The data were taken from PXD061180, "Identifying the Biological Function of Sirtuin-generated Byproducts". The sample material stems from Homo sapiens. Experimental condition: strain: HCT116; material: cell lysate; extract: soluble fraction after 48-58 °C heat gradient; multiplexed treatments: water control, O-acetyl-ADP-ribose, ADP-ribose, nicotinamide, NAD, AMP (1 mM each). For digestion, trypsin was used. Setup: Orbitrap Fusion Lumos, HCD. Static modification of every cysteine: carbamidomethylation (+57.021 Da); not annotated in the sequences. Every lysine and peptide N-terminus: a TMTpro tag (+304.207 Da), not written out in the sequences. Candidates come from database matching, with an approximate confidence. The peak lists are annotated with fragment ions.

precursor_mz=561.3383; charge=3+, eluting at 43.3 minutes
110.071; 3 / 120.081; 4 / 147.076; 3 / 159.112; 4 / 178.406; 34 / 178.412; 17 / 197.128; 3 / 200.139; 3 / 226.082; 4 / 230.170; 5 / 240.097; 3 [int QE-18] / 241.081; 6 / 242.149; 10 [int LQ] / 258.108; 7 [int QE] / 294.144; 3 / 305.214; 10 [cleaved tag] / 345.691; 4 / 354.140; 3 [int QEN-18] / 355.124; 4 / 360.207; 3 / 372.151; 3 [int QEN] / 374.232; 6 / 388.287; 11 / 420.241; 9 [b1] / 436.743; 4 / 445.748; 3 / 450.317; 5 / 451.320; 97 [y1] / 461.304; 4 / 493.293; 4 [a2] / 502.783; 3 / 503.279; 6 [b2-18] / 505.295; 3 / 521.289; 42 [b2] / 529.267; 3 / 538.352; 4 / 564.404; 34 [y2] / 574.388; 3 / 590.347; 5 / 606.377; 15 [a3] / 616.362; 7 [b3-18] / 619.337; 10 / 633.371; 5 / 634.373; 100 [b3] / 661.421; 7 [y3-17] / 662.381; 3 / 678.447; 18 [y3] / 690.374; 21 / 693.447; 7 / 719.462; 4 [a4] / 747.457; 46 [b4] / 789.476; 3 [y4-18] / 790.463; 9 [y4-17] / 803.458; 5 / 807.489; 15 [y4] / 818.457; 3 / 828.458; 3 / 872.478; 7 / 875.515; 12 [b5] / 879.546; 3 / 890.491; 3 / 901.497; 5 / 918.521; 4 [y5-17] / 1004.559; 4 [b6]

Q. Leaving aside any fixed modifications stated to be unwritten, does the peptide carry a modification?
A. No, none to report.

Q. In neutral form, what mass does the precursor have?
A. First m/z − 1.00728, then × 3: 1680.993 Da.

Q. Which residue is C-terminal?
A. Lysine [K].

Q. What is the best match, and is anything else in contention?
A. DTILQENLK, confident
Probable co-eluting peptide: EANAISVELK [z=3] - b2 505.295, b3 619.337, b4 690.374, y3 693.447, b5 803.458, y5 879.546, b6 890.491